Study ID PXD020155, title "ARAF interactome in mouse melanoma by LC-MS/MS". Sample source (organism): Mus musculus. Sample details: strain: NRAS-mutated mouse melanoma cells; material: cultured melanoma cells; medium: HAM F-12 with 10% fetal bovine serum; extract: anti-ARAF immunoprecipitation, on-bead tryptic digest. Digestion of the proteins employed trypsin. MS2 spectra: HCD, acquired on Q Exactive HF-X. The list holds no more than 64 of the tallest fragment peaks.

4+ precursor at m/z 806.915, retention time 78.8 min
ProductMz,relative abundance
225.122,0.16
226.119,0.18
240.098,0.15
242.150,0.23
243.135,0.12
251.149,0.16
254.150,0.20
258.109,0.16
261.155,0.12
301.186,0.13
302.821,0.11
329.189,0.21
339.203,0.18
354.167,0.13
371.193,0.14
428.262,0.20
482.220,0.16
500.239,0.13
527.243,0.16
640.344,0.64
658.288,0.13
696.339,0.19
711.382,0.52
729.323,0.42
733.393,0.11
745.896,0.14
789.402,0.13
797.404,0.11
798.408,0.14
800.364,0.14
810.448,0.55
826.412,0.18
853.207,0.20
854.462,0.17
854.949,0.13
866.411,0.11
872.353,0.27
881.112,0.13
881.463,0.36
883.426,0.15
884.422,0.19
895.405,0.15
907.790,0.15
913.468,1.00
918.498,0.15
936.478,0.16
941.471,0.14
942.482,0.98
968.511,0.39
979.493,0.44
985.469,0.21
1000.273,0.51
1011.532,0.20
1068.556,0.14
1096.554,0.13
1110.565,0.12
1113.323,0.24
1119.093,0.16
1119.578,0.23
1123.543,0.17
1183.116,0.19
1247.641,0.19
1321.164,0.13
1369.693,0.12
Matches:
- ASLQSPFEQTNWKELSRNEIIQSYLSR [90%]
Chemical formula: C142H222N40O46
Monoisotopic mass: 3223.6262 Da
Explained intensity: 29%
Backbone bonds with an ion: 12 of 26
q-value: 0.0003
Species: Mus musculus
Order not shown by the fragments: A1-Q4, E14-L15, S16-E19, I20-R27
Fragment assignments: 254.150 = b3-H2O; 733.393 = y12^2; 854.462 = y14^2; 881.112 = y21^3; 913.468 = y22^3; 918.498 = y15^2; 942.482 = y23^3; 1011.532 = y16^2; 1068.556 = y17^2; 1110.565 = y18-NH3^2; 1119.093 = y18^2; 1123.543 = b19^2; 1183.116 = y19^2; 1247.641 = y20^2; 1321.164 = y21^2; 1369.693 = y22^2